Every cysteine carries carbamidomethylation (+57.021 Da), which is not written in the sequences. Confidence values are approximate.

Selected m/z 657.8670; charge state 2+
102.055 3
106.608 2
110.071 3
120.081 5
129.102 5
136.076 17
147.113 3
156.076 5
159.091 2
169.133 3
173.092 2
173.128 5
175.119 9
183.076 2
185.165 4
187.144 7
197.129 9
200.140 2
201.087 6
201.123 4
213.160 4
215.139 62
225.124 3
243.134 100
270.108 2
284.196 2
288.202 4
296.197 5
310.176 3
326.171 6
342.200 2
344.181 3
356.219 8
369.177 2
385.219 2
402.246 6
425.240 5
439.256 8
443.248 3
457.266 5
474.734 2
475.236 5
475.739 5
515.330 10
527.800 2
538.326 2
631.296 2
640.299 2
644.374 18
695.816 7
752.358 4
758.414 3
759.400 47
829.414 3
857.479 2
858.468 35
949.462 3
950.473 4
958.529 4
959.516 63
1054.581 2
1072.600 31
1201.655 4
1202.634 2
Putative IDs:
1. LEITVN(deam)ELNIR, 99%
Modified residues: deamidation on N6 | Share of listed intensity explained: 74% | Cleavages seen: 9 of 10 | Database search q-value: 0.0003 | Protein: Paramyosin (PSYICH_LOCUS13448, A0A9P0GES1) | Position in protein: 180-190 | Precursor neutral mass: 1313.719 Da | Residues whose order the peaks leave open: L1-E2
Fragment ions:
102.055 imm(E)
173.128 internal TV-CO
175.119 y1
201.123 internal TV
215.139 a2
225.124 b2-H2O
243.134 b2
288.202 y2
326.171 internal EIT-H2O
344.181 internal EIT
356.219 b3
385.219 y3-NH3
402.246 y3
439.256 b4-H2O
443.248 internal EITV
457.266 b4
515.330 y4
527.800 y9-H2O++
538.326 b5-H2O
644.374 y5
759.400 y6
858.468 y7
959.516 y8
1054.581 y9-H2O
1072.600 y9

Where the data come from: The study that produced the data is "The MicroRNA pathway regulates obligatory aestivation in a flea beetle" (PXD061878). Source species: Psylliodes chrysocephalus. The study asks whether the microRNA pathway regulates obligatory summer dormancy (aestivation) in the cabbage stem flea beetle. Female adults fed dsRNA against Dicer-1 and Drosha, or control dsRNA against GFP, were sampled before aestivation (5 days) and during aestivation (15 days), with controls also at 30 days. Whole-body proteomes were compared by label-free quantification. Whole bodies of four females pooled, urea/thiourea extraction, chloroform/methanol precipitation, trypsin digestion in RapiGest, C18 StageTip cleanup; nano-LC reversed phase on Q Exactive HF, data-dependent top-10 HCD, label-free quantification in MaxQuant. The sample: material: whole body, adult females (pool of 4). The proteins had been digested by trypsin. Which fragmentation method? HCD.